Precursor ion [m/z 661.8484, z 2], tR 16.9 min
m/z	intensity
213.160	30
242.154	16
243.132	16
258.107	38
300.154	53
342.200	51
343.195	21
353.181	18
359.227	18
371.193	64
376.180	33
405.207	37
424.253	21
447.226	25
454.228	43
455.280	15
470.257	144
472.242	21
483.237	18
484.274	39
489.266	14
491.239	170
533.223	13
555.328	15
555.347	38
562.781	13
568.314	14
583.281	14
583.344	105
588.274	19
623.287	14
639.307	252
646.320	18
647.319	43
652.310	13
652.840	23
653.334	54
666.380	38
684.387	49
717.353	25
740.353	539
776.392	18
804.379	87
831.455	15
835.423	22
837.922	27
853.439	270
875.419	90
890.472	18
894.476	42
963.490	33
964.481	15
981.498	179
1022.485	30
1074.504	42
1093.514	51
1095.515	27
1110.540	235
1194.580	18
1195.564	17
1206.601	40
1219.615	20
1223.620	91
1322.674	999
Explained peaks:
  213.16 b2
  243.13 int LE
  258.11 int EQ
  342.20 b3
  353.18 int LEQ-H2O
  371.19 int LEQ
  405.21 y3
  470.26 b4
  472.24 int EQLT
  484.27 int LEQL
  555.35 a5
  583.34 b5
  639.31 y5
  652.84 precursor-H2O^2
  653.33 precursor-NH3^2
  666.38 b6-H2O
  684.39 b6
  740.35 y6
  831.46 b7
  835.42 y7-H2O
  853.44 y7
  963.49 y8-H2O
  964.48 y8-NH3
  981.50 y8
  1093.51 y9-NH3
  1110.54 y9
  1206.60 y10-NH3
  1223.62 y10
What it could be:
1) VLEQLTFSTER [0.99]
Mods: none; Elemental formula: C58H95N15O20; Calculated monoisotopic mass: 1321.6878 Da; Error: -4.2 ppm; Explained intensity: 55%; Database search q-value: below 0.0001; From protein: P-type Ca(2+) transporter (Amuc_0218, B2UMB2); Organism: Akkermansia muciniphila; Measured neutral mass: 1321.682 Da; Stretches of unproven order: T9-R11
Probable second peptide in the scan: KVDGFTWIGDGK (2+, m/z 661.84): b3 343.20, y4 376.18, y5 489.27, y7 776.39, y11 1194.58

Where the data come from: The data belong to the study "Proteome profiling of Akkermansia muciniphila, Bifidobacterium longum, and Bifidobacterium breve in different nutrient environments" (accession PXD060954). In terms of species, the sample is from Akkermansia muciniphila ATCC BAA-835. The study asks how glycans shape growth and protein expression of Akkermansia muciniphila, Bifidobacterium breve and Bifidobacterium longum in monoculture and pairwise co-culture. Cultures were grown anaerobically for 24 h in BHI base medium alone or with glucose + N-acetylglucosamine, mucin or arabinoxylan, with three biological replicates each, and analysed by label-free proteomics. Recorded for this sample: strain: ATCC BAA-835; treatment: monoculture; medium: BHI base medium; material: cell pellet; time: 24 h. Protein cleavage by trypsin. Measurements were performed with timsTOF Pro as the instrument.